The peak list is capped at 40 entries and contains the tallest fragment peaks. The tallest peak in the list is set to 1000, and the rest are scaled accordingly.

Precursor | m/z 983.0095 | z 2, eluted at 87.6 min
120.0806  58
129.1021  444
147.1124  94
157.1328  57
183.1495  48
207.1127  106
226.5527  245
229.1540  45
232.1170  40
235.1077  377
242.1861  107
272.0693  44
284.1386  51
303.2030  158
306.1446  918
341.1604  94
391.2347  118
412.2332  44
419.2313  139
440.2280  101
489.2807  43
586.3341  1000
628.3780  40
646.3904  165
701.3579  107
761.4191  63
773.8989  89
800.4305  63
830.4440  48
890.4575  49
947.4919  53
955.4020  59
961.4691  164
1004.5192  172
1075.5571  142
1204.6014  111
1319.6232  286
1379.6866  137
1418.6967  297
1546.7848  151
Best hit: AYAIKVDEAGFVDPWGVK, very strong
Formula: C93H137N21O26
Calculated monoisotopic mass: 1964.0044 Da
Bonds covered: 15 of 17
Organism: Fervidobacterium pennivorans
Measured neutral mass: 1964.004 Da
Assignments:
mz,ion
120.0806,F immonium
129.1021,y(1)-H2O+
147.1124,y(1)+
207.1127,a(2)+
229.1540,y(2)-NH3+
235.1077,b(2)+
242.1861,int. IK
284.1386,int. PW
303.2030,y(3)+
306.1446,b(3)+
341.1604,int. PWG
391.2347,a(4)+
419.2313,b(4)+
440.2280,int. PWGV
489.2807,y(4)+
586.3341,y(5)+
628.3780,b(6)-H2O+
646.3904,b(6)+
701.3579,y(6)+
761.4191,b(7)+
773.8989,y(14)++
800.4305,y(7)+
830.4440,y(15)++
890.4575,b(8)+
947.4919,y(8)+
1004.5192,y(9)+
1075.5571,y(10)+
1204.6014,y(11)+
1319.6232,y(12)+
1379.6866,b(13)+
1418.6967,y(13)+
1546.7848,y(14)+

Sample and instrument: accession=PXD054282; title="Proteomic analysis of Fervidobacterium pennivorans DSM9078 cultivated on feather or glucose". Source species: Fervidobacterium pennivorans DSM 9078. Sample conditions: strain: DSM 9078; genome: CP003260. Protease for the digest: trypsin. What were the spectra measured on? Orbitrap Exploris 480.